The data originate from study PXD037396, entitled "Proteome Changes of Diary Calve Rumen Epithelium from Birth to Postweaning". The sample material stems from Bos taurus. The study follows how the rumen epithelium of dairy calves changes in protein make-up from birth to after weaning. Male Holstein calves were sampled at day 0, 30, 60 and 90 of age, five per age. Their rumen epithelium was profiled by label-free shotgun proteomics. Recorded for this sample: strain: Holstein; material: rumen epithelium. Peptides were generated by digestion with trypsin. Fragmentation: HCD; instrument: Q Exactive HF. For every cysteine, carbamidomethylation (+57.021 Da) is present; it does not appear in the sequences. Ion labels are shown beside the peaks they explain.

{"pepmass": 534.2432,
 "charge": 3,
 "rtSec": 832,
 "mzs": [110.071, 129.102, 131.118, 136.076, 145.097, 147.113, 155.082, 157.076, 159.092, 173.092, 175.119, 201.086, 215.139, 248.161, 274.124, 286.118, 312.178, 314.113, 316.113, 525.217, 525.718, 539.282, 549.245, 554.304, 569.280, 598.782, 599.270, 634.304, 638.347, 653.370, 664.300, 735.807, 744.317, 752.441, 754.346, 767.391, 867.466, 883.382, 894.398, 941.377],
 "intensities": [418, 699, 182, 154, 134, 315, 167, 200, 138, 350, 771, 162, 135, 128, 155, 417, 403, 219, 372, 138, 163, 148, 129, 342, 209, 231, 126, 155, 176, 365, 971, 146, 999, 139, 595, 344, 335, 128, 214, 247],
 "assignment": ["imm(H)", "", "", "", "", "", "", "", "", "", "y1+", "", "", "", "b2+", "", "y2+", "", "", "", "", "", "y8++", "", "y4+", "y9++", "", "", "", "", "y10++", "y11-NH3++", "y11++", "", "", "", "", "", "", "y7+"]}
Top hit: LCMVRPCDQEHR (99%)
PTMs: only the fixed ones; Mass error: +0.6 ppm; Precursor neutral mass: 1599.708 Da